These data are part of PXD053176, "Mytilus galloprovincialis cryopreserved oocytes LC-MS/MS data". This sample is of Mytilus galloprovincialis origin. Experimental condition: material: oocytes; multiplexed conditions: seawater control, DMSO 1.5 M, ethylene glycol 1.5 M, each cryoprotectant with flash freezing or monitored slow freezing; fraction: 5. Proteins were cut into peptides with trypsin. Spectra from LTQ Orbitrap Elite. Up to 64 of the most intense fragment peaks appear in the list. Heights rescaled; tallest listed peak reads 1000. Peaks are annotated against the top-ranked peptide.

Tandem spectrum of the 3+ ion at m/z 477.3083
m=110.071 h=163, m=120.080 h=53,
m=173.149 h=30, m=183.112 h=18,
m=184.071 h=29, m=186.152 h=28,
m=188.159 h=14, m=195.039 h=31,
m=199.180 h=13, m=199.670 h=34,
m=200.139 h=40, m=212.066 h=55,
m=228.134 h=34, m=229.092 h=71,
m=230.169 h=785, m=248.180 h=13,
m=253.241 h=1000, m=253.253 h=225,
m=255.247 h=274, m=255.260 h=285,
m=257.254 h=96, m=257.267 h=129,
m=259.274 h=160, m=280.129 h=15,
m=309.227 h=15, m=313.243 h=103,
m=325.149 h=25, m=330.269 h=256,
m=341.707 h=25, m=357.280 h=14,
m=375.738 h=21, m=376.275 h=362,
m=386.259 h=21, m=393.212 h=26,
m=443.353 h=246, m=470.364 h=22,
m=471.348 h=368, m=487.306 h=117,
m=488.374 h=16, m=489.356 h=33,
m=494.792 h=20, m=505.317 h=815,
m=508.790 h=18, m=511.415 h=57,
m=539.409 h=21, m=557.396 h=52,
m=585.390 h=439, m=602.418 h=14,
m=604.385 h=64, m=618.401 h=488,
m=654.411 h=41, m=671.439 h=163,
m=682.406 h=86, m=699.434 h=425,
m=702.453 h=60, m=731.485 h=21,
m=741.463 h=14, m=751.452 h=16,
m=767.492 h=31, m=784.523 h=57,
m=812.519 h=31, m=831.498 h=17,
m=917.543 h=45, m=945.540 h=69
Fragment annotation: 505.317 y2, 230.169 intact tag, 618.401 y3, 585.390 b3, 699.434 b4, 471.348 b2, 376.275 y1, 330.269 a1, 443.353 a2, 671.439 a4, 487.306 y2-H2O, 682.406 b4-NH3, 229.092 internal-NN, 784.523 a5, 557.396 a3, 200.139 internal-LN-CO, 228.134 internal-LN, 812.519 b5, 341.707 b4-NH3++, 731.485 y4
Likeliest peptide: K[TMT6plex]LNNLIEK[TMT6plex] (95%)
Modifications: a TMT 6/10/11-plex tag on K1 and a TMT 6/10/11-plex tag on K8
Calculated monoisotopic mass: 1428.9070 Da
Explained intensity: 59%
Cleavages seen: 6 of 7
Organism: Mytilus galloprovincialis
Residues whose order the peaks leave open: K1-L2